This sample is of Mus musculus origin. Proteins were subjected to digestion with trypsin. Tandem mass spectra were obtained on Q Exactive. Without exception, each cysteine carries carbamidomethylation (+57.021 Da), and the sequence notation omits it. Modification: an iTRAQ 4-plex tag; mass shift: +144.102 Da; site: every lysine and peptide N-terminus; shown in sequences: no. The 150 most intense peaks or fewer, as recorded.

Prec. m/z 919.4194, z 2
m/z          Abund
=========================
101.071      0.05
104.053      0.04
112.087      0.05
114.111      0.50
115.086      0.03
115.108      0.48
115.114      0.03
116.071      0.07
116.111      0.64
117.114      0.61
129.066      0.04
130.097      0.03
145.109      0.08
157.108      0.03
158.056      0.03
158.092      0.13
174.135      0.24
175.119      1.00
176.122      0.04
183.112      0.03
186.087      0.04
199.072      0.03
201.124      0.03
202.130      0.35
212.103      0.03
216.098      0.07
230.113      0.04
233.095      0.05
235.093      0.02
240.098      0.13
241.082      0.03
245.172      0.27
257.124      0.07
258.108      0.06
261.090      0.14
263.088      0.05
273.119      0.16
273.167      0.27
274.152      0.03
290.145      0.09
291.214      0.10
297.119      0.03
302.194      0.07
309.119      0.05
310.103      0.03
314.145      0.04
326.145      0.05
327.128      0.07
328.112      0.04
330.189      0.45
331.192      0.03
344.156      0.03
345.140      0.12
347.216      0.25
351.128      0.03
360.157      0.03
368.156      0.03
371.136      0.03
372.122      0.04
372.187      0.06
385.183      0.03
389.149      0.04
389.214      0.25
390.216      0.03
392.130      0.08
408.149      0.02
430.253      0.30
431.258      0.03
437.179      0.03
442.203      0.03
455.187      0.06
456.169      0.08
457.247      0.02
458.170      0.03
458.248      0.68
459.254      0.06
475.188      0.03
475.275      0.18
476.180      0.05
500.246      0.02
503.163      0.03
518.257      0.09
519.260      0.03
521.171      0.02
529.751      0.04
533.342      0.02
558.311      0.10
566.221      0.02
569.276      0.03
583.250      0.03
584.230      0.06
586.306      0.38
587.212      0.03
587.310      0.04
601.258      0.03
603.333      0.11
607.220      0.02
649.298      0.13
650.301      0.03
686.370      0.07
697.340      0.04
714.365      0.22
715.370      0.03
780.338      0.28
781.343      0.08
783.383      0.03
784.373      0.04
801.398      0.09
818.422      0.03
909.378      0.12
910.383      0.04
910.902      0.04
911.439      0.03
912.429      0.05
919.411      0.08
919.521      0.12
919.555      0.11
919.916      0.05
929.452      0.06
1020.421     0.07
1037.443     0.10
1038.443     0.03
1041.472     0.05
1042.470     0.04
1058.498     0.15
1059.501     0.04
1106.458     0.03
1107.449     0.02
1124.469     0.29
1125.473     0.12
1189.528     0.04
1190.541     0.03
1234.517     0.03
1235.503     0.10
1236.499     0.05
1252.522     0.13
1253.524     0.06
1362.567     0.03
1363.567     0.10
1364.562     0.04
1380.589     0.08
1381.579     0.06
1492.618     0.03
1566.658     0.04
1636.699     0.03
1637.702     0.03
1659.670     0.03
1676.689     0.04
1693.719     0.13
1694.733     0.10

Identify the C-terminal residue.
Arginine [R].

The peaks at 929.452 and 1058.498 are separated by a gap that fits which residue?
With a residue mass of 129.043, glutamate (E) matches the gap of 129.046.

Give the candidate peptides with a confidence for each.
GAGQQQSQEMMEVDR, probability 99%

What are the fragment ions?
101.071: imm Q, 104.053: imm M, 112.087: imm R-NH3, 114.111: reporter, 115.108: reporter, 115.114: reporter, 116.111: reporter, 117.114: reporter, 129.066: internal AG, 145.109: tag ion, 157.108: y1-H2O, 158.092: y1-NH3, 174.135: a1, 175.119: y1, 176.122: y1 isotope, 186.087: internal GQ, 202.130: b1, 216.098: internal QS, 230.113: internal QE-CO, 233.095: internal EM-CO, 235.093: internal MM-CO, 240.098: internal QE-H2O, 245.172: a2, 257.124: internal QQ, 258.108: internal QE, 261.090: internal EM, 263.088: internal MM, 273.119: y2-NH3, 273.167: b2, 290.145: y2, 302.194: a3, 314.145: internal GQQ, 326.145: internal QQS-H2O, 327.128: internal SQE-H2O, 330.189: b3, 331.192: b3 isotope, 344.156: internal QQS, 345.140: internal SQE, 360.157: internal MEV, 371.136: internal QEM-H2O, 372.187: y3-NH3, 385.183: internal QQQ, 389.149: internal QEM, 389.214: y3, 390.216: y3 isotope, 392.130: internal EMM, 430.253: a4, 431.258: a4 isotope, 442.203: internal GQQQ, 458.248: b4, 459.254: b4 isotope, 475.188: internal MEVD, 476.180: internal SQEM, 500.246: y4-H2O, 518.257: y4, 519.260: y4 isotope, 521.171: internal EMME, 558.311: a5, 569.276: b5-NH3, 586.306: b5, 587.310: b5 isotope, 649.298: y5, 650.301: y5 isotope, 686.370: a6, 697.340: b6-NH3, 714.365: b6, 715.370: b6 isotope, 780.338: y6, 781.343: y6 isotope, 783.383: b7-H2O, 784.373: b7-NH3, 801.398: b7, 909.378: y7, 910.383: y7 isotope, 910.902: prec-NH3++, 911.439: b8-H2O, 912.429: b8-NH3, 919.411: prec++, 919.916: prec++ isotope, 929.452: b8, 1020.421: y8-NH3, 1037.443: y8, 1038.443: y8 isotope, 1041.472: b9-NH3, 1042.470: b9-NH3 isotope, 1058.498: b9, 1059.501: b9 isotope, 1106.458: y9-H2O, 1124.469: y9, 1125.473: y9 isotope, 1189.528: b10, 1190.541: b10 isotope, 1234.517: y10-H2O, 1235.503: y10-NH3, 1236.499: y10-NH3 isotope, 1252.522: y10, 1253.524: y10 isotope, 1362.567: y11-H2O, 1363.567: y11-NH3, 1364.562: y11-NH3 isotope, 1380.589: y11, 1636.699: y14, 1637.702: y14 isotope

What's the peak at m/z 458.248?
The peak at m/z 458.248 belongs to b4, i.e. the first 4 residues (GAGQ), charge 1+.

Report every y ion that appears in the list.
y1, y2, y3, y4, y5, y6, y7, y8, y9, y10, y11 and y14.

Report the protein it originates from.
Protein phosphatase 1 regulatory subunit 7 (Ppp1r7, Q3UM45), residues 6 to 20.